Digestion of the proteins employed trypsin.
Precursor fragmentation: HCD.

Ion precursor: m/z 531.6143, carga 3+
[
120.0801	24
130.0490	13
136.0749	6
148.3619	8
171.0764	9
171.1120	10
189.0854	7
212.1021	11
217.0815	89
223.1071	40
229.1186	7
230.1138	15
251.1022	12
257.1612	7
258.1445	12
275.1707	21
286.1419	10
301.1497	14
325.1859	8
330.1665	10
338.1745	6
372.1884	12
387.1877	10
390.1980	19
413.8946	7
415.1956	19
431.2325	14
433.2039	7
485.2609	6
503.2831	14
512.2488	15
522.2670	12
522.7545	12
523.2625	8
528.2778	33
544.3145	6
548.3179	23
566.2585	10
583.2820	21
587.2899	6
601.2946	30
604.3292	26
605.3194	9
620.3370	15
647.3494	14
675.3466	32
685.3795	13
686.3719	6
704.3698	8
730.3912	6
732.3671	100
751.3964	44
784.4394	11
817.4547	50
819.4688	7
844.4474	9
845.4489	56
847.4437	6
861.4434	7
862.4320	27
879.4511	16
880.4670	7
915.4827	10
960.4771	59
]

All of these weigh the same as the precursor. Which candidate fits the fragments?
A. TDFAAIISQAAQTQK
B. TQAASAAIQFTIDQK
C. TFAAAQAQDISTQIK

B
Matching b and y ions: 5 for A, 10 for B and 0 for C.

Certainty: 99%
Assignments: 120.08 -> imm(F) | 212.10 -> b2-H2O | 230.11 -> b2 | 257.16 -> y2-H2O | 258.14 -> y2-NH3 | 275.17 -> y2 | 301.15 -> b3 | 330.17 -> internal TID | 372.19 -> b4 | 390.20 -> y3 | 431.23 -> y7-H2O²⁺ | 503.28 -> y4 | 512.25 -> b6-H2O | 583.28 -> b7-H2O | 601.29 -> b7 | 604.33 -> y5 | 751.40 -> y6 | 861.44 -> y7-H2O | 862.43 -> y7-NH3 | 879.45 -> y7